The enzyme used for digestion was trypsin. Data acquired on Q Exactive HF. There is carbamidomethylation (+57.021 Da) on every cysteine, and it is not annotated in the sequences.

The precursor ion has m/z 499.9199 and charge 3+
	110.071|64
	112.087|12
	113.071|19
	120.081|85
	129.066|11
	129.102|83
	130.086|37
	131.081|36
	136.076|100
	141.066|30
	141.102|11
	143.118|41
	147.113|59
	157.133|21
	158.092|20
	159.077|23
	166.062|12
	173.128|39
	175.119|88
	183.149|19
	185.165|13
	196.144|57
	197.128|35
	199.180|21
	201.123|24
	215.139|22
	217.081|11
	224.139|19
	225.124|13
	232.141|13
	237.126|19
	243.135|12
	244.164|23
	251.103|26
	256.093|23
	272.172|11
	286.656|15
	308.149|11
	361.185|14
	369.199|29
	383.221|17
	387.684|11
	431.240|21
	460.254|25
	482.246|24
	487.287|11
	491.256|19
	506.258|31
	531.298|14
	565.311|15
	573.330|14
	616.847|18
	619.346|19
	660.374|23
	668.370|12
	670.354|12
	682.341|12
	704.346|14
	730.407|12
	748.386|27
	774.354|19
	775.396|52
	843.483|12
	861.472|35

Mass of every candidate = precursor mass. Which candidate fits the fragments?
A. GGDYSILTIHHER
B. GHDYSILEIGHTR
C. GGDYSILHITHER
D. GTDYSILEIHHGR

The answer is D. The number of matched b and y ions is 1 for A, 1 for B, 1 for C and 10 for D.

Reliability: 0.99
Annotated peaks: y1 at 175.119 | y2 at 232.141 | y3 at 369.199 | y4 at 506.258 | y5 at 619.346 | y6 at 748.386 | y7 at 861.472 | y7^2+ at 431.240 | y9^2+ at 531.298 | b2 at 159.077 | y1-NH3 at 158.092 | b2-H2O at 141.066 | b3-H2O at 256.093 | a2 at 131.081 | Imm-H at 110.071 | Imm-R-NH3 at 112.087 | Imm-Y at 136.076